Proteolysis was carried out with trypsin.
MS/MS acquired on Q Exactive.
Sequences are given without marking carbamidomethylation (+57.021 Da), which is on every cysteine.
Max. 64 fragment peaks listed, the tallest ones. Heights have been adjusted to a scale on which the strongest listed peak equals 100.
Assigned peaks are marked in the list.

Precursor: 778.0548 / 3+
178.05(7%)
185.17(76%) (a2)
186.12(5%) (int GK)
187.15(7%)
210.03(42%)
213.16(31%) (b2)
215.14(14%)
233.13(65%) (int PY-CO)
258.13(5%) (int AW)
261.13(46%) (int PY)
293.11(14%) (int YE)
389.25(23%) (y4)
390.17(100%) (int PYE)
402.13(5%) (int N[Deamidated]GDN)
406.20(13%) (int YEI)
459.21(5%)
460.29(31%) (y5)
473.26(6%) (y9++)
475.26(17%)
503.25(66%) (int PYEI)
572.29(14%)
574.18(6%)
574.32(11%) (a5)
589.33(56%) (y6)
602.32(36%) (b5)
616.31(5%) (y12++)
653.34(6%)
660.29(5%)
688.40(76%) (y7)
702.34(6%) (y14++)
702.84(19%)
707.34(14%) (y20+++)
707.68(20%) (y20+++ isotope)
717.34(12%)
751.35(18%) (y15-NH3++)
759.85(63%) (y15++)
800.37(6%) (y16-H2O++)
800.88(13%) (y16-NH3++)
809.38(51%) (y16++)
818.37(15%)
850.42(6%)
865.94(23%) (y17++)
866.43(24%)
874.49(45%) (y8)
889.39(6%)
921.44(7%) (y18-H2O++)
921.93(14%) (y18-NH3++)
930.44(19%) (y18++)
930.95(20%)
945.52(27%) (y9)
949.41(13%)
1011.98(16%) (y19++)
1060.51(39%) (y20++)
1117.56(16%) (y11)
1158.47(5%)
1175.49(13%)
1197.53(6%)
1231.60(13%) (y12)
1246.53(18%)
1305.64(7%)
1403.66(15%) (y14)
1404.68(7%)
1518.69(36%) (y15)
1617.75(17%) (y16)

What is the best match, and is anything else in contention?
LVPYEIVN[Deamidated]GDNGDAWVEAGGKK, secure